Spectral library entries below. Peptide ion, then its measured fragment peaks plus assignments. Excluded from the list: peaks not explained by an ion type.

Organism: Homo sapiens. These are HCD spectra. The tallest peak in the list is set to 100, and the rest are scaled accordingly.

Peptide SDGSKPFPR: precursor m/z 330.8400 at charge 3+
120.08[1] [immonium F] 173.06[2] [internal DG] 175.07[15] [a2]
175.12[4] [y1] 198.12[3] [internal SK-H2O] 203.07[9] [b2]
216.13[4] [internal SK] 255.14[11] [y2-NH3] 258.65[7] [y4^2]
272.17[10] [y2] 322.70[4] [y5^2] 394.72[21] [y7^2]
419.24[3] [y3] 443.23[7] [y8-H2O^2] 452.24[13] [y8^2]
516.29[100] [y4]
Posterior probability: 0.99

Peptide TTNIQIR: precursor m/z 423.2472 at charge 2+
158.09[2] [y1-NH3] 175.11[26] [a2] 175.12[9] [y1]
185.09[6] [b2-H2O] 200.14[5] [internal NI-CO] 203.10[16] [b2]
216.10[4] [internal TN] 228.13[2] [internal NI] 242.15[2] [internal IQ]
271.18[3] [y2-NH3] 288.20[12] [y2] 299.14[3] [b3-H2O]
317.15[3] [b3] 329.18[1] [internal TNI] 356.19[3] [internal NIQ]
398.25[2] [y3-H2O] 399.24[5] [y3-NH3] 414.24[1] [precursor-H2O^2]
416.26[27] [y3] 529.35[30] [y4] 626.36[11] [y5-NH3]
643.39[100] [y5] 726.43[3] [y6-H2O] 727.42[4] [y6-NH3]
744.44[14] [y6]
Posterior probability: 0.99

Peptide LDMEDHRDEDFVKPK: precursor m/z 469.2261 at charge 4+
110.07[9] [immonium H] 120.08[17] [immonium F] 129.10[96] [y1-H2O]
147.11[17] [y1] 201.12[24] [a2] 219.08[39] [internal DM-CO]
226.16[44] [y2-H2O] 228.17[4] [internal VK] 229.12[15] [b2]
244.17[100] [y2] 247.07[15] [internal DM] 309.70[5] [y5^2]
372.26[20] [y3] 376.12[5] [internal DME] 409.20[4] [internal DHR]
424.22[27] [y10^3] 471.33[6] [y4] 505.58[4] [y12^3]
505.91[5] [y12^3 isotope] 549.26[28] [y13^3] 549.60[33] [y13^3 isotope]
587.60[36] [y14^3] 587.94[45] [y14^3 isotope] 618.40[12] [y5]
628.74[9] [b10^2] 635.83[30] [y10^2] 693.34[19] [y11^2]
748.86[5] [y12-H2O^2] 749.36[9] [y12-NH3^2] 757.87[34] [y12^2]
Posterior probability: 0.99

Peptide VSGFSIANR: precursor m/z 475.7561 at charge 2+
120.08[25] [immonium F] 145.06[2] [internal SG] 158.09[2] [y1-NH3]
159.11[33] [a2] 169.10[5] [b2-H2O] 173.13[3] [internal SI-CO]
175.12[10] [y1] 177.10[9] [internal GF-CO] 187.11[28] [b2]
201.12[2] [internal SI] 205.10[3] [internal GF] 207.11[1] [internal FS-CO]
226.12[20] [b3-H2O] 235.11[3] [internal FS] 244.13[7] [b3]
272.13[3] [y2-NH3] 274.12[3] [internal SGF-H2O] 289.16[7] [y2]
292.13[7] [internal SGF] 343.17[4] [y3-NH3] 345.19[3] [y6-H2O^2]
354.19[3] [y6^2] 360.20[25] [y3] 373.70[2] [y7-H2O^2]
379.16[3] [internal SGFS] 417.22[2] [y8-H2O^2] 473.28[22] [y4]
542.30[3] [y5-H2O] 543.29[3] [y5-NH3] 560.31[80] [y5]
707.38[19] [y6] 746.39[2] [y7-H2O] 764.40[100] [y7]
833.43[8] [y8-H2O] 851.44[98] [y8]
Posterior probability: 0.99